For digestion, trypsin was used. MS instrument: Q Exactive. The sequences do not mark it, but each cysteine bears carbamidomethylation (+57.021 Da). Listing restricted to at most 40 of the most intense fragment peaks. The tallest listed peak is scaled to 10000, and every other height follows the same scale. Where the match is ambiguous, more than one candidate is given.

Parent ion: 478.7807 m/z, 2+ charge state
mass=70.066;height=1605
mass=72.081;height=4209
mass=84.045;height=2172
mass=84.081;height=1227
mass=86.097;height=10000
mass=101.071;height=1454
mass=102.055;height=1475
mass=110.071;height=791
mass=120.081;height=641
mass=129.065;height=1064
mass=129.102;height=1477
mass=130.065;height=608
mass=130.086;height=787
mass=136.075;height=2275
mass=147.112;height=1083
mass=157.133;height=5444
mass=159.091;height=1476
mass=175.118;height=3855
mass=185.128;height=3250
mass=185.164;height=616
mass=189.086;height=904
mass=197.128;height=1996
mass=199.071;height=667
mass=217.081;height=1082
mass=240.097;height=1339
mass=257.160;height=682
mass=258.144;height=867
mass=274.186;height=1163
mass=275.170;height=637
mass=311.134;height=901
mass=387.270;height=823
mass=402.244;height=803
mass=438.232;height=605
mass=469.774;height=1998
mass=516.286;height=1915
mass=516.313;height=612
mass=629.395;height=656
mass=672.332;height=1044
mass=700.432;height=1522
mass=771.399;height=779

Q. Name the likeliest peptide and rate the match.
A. QQALEVIR (probable, 95%)

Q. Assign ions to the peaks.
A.
| m/z | ion |
|---|---|
| 72.081 | imm. V |
| 84.045 | imm. E-H2O |
| 86.097 | imm. L/I |
| 101.071 | a1 |
| 102.055 | imm. E |
| 157.133 | int AL-CO |
| 175.118 | y1 |
| 185.128 | int AL |
| 240.097 | b2-NH3 |
| 311.134 | b3-NH3 |
| 387.270 | y3 |
| 469.774 | p-H2O++ |
| 516.313 | y4 |
| 629.395 | y5 |
| 700.432 | y6 |

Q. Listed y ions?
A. y1, y3, y4, y5 and y6.